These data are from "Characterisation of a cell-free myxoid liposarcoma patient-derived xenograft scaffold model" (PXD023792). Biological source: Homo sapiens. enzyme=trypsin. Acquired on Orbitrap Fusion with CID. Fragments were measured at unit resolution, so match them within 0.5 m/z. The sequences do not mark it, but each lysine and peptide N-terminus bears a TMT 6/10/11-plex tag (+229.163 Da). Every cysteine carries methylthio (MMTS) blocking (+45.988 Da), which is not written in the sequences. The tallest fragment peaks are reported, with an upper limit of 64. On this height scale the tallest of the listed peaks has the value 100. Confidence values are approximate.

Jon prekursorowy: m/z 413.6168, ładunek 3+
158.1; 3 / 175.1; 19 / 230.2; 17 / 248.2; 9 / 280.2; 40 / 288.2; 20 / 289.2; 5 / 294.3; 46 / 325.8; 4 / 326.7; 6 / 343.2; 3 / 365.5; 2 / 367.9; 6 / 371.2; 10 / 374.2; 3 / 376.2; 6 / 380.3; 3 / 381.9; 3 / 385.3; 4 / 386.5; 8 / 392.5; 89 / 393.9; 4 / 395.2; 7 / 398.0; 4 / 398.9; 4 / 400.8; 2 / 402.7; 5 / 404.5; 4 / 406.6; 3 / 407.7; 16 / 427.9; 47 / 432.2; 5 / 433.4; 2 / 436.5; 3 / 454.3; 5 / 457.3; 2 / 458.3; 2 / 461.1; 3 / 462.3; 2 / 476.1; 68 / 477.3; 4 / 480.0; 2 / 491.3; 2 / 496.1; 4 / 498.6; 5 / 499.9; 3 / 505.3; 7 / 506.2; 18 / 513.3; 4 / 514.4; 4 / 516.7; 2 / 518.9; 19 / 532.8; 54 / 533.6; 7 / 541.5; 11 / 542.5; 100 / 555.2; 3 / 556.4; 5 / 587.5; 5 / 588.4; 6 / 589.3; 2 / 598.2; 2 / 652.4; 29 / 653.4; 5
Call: KGPLPLR - strong, 85%; KGPIPIR - very weak, 5%
Leucine and isoleucine cannot be told apart here.
Mods: only the fixed ones | Calculated monoisotopic mass: 1237.8276 Da | Cleavages seen: 5 of 6
Marked peaks under the best match: 476.1 b5 2+; 532.8 b6 2+; 427.9 b4 2+; 294.3 b1 2+; 652.4 y6; 288.2 y2; 175.1 y1; 407.7 prec-H2O 3+; 371.2 b3 2+; 587.5 b1; 653.4 y6 iso1; 385.3 y3